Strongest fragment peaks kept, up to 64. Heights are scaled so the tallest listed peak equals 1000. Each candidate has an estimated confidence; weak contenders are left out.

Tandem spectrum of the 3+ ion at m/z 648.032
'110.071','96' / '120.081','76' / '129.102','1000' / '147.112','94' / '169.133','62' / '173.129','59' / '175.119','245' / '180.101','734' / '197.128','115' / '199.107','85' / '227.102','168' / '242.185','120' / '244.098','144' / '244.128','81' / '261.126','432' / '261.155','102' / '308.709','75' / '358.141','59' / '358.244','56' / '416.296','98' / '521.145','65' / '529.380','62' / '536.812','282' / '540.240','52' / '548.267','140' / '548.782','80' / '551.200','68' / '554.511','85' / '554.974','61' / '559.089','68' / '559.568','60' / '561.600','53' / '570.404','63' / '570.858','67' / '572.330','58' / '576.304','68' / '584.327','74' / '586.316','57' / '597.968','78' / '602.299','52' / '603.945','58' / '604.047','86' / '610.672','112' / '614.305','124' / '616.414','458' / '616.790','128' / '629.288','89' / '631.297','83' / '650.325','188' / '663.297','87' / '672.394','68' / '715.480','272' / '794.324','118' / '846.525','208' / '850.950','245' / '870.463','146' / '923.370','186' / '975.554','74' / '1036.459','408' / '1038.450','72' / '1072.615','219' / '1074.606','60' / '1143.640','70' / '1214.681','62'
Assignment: LKDQDKAAPEMVSLLKR - high
Modifications: none; Elemental formula: C84H148N24O26S; Theoretical neutral mass: 1941.0717 Da; Matched intensity: 33%; Cleavages seen: 11 of 16; From protein: Glutaryl-CoA dehydrogenase, mitochondrial (GCDH, Q92947); Protein's organism: Homo sapiens; Observed mass: 1941.074 Da; Residues the ladder does not order: L1-K2, D3-K6, L15-K16
Fragment ions: 175.119 is y1, 416.296 is y3, 529.380 is y4, 616.414 is y5, 308.709 is y5^2+, 715.480 is y6, 358.244 is y6^2+, 846.525 is y7, 975.554 is y8, 1072.615 is y9, 536.812 is y9^2+, 1143.640 is y10, 572.330 is y10^2+, 1214.681 is y11, 850.950 is y15^2+, 242.185 is b2, 870.463 is b8, 548.782 is b10^2+, 614.305 is b11^2+, 358.141 is internal PEM

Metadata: Species: Homo sapiens. The proteins underwent trypsin digestion. The method of fragmentation was HCD.